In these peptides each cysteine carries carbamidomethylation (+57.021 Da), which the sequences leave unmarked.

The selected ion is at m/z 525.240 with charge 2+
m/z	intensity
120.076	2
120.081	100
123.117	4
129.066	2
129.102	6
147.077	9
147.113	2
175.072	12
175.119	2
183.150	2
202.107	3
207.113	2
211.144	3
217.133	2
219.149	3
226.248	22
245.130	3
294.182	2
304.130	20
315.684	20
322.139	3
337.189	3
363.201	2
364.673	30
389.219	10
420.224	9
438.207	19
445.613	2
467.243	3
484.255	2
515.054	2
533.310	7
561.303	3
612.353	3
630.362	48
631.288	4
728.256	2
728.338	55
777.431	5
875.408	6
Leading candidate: SSFPLGS[Phospho]FK
Certainty: very strong
Close rivals: n/a
PTMs: phosphorylation on S7
Matched intensity: 86%
Cleavages seen: 5 of 8
Residues the ladder does not order: L5-S7
Fragment annotation:
120.081,imm F
129.102,y1-H2O
147.077,a2
147.113,y1
175.072,b2
183.150,internal PL-CO
211.144,internal PL
217.133,internal FP-CO
245.130,internal FP
294.182,y2
304.130,b3-H2O
315.684,y6-H3PO4++
322.139,b3
363.201,y3-H3PO4
364.673,y6++
389.219,y7-H3PO4++
420.224,y4-H3PO4
438.207,y7++
533.310,y5-H3PO4
630.362,y6-H3PO4
631.288,y5
728.338,y6
777.431,y7-H3PO4
875.408,y7

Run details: The origin of the sample is Arabidopsis thaliana. Experimental condition: strain: Col-0; genotype: wild type; material: shoot; treatment: abscisic acid (ABA); dose: 50 µM; time: 90 min; extract: phosphopeptide enrichment (HAMMOC). enzyme=trypsin. How were the spectra acquired? On Q Exactive, using HCD.